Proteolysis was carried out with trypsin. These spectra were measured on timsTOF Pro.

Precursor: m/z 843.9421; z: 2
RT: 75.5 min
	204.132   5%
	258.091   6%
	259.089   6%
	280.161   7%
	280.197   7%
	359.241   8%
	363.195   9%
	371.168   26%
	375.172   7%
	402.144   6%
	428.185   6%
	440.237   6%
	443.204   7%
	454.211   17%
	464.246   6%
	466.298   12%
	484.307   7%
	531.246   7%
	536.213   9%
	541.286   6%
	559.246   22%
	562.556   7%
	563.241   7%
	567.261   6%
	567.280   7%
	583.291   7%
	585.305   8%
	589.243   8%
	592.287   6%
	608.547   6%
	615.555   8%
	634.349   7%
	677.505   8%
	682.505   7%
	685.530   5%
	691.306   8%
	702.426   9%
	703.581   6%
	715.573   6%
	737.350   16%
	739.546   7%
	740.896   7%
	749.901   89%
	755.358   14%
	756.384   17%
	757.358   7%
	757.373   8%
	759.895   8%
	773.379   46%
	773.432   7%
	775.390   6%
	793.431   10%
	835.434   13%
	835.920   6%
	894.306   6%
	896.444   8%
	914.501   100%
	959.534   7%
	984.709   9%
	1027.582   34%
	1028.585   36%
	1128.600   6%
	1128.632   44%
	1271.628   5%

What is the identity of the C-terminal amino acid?
R, arginine.

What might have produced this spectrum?
TSPC[Carbamidomethyl]LTLPDVMLLAR (99%)

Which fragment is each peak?
y(3) (359.241), y(6) (702.426), y(8) (914.501), y(9) (1027.582), y(10) (1128.632), y(13) 2+ (749.901), b(5) (559.246), b(7) (773.379), y(13)-H2O 2+ (740.896), b(7)-H2O (755.358), p-NH3 2+ (835.434), int. PC[Carbamidomethyl]L (371.168), y(9) isotope (1028.585)

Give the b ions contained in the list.
b5 and b7.

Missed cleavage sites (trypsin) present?
Missed sites: 0.

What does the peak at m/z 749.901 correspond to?
m/z 749.901 is labelled y(13) 2+, which refers to the last 13 residues (PCLTLPDVMLLAR), charge 2+.

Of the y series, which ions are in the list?
y3, y6, y8, y9, y10 and y13.